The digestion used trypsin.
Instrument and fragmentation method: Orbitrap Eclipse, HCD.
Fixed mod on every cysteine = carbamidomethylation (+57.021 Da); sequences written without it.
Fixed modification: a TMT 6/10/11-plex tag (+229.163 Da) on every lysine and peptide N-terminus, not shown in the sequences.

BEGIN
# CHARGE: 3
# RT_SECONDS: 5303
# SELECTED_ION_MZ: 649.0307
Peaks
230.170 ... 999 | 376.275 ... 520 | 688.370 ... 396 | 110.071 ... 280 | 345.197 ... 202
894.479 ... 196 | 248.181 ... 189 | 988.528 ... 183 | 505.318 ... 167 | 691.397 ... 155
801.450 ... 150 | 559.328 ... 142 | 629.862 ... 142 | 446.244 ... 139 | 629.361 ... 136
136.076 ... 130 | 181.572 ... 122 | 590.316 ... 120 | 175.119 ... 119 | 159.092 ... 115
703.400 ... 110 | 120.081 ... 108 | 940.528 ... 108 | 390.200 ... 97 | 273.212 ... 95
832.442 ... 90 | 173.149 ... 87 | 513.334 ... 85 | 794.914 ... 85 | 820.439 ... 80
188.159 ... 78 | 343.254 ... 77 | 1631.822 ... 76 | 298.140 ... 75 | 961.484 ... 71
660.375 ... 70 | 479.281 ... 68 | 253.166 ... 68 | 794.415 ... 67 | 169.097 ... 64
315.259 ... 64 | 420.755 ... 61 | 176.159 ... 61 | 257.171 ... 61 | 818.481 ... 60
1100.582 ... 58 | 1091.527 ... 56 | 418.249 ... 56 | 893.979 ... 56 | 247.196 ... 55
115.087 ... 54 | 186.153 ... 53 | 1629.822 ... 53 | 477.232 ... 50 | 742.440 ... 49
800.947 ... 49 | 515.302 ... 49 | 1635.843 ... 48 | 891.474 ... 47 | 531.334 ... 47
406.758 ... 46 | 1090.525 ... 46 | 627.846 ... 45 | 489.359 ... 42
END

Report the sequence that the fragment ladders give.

Given a precursor m/z of 649.0307 and a charge of 3+, the neutral mass equals 1944.070 Da.

y ladder from the C-terminus, baseline water + proton = 19.018:
y1 376.275: +357.257 = K(+229.16)
y2 505.318: +129.043 = E
y3 691.397: +186.079 = W
y4 820.439: +129.042 = E
y5 891.474: +71.035 = A
y6 988.528: +97.054 = P
Delta (MH+ - last y): 956.55 = an unresolved gap

Start at 1.007 (a proton) and follow the b series from the N-terminus:
b1 345.197: +344.190 = D with the terminal +229.16
b2 446.244: +101.047 = T
b3 559.328: +113.084 = L/I
b4 688.370: +129.042 = E
b5 801.450: +113.080 = L/I

b 801.450 plus y 988.528 differs from the neutral mass plus two protons by 156.11 = R

The match is the peptide DTLELRPAEWEK. Its calculated mass is 1944.072 Da. Note that the steps do not separate L from I.

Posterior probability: 99%
Identified fragments: y1 at 376.275; y2 at 505.318; y2^2+ at 253.166; y3 at 691.397; y4 at 820.439; y5 at 891.474; y6 at 988.528; y8^2+ at 629.361; y11^2+ at 800.947; b1 at 345.197; b2 at 446.244; b3 at 559.328; b4 at 688.370; b5 at 801.450; b6^2+ at 479.281; b9^2+ at 627.846; b6-NH3 at 940.528; a2 at 418.249; a3 at 531.334; a4 at 660.375; internal PAE at 298.140; immonium W at 159.092; whole tag at 230.170; y8^2+ 13C at 629.862